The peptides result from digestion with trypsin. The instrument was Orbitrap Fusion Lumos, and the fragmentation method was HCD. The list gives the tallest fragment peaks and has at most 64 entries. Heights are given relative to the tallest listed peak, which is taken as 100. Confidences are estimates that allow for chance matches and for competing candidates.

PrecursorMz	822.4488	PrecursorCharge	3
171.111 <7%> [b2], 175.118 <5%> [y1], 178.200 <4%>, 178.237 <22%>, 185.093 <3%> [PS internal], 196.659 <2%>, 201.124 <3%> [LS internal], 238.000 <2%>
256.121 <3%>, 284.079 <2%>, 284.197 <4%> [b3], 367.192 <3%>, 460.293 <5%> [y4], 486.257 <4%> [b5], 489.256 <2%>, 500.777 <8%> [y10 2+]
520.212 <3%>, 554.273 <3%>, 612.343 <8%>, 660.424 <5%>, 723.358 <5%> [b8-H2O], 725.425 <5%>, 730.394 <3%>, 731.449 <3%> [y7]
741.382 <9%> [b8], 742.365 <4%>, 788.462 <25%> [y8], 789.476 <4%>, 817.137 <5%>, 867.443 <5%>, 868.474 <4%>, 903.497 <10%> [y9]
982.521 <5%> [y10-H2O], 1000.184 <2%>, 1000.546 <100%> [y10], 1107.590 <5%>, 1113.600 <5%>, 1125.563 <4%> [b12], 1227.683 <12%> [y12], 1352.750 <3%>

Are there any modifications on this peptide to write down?
No, none to report.

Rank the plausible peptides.
AVLSDPSAPLSSINIPDGATVSVVR
Probability: 99%

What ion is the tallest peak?
The m/z 1000.546 peak is y10, meaning the last 10 residues (PDGATVSVVR), charge 1+.